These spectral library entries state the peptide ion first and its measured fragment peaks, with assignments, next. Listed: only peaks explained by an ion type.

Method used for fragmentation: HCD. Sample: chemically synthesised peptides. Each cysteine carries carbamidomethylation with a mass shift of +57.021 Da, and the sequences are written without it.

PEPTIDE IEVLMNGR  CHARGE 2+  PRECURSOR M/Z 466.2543
185.16[29] (int. VL-CO)
213.16[29] (int. VL)
215.14[419] (a2)
232.14[16] (y2)
243.13[760] (b2)
295.66[18] (y5^2)
324.19[13] (b3-H2O)
342.20[183] (b3)
345.19[39] (y6^2)
346.18[91] (y3)
427.29[15] (a4)
455.29[19] (b4)
477.22[357] (y4)
590.31[509] (y5)
672.35[11] (y6-NH3)
689.38[999] (y6)
800.41[27] (y7-H2O)
818.42[243] (y7)
Reliability: almost certain

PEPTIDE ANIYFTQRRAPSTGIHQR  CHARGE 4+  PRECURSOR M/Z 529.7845
110.07[19] (immonium H)
136.08[15] (immonium Y)
169.06[34] (b2-NH3)
175.12[16] (y1)
186.09[172] (b2)
220.62[91] (y3^2)
299.17[27] (b3)
303.18[35] (y2)
440.24[86] (y3)
483.52[26] (y16^4)
483.77[25] (y16^4 isotope)
484.02[26] (y16^4 2nd isotope)
512.03[75] (y17^4)
512.28[78] (y17^4 isotope)
525.28[71] (precursor-H2O^4)
525.53[864] (precursor-NH3^4)
525.78[999] (precursor-NH3^4 isotope)
552.30[89] (y14^3)
605.32[23] (b16^3)
606.66[449] (y15^3)
644.35[556] (y16^3)
682.36[243] (y17^3)
773.89[15] (b14-NH3^2)
782.40[92] (b14^2)
782.91[107] (b14^2 isotope)
838.95[76] (b15^2)
Reliability: almost certain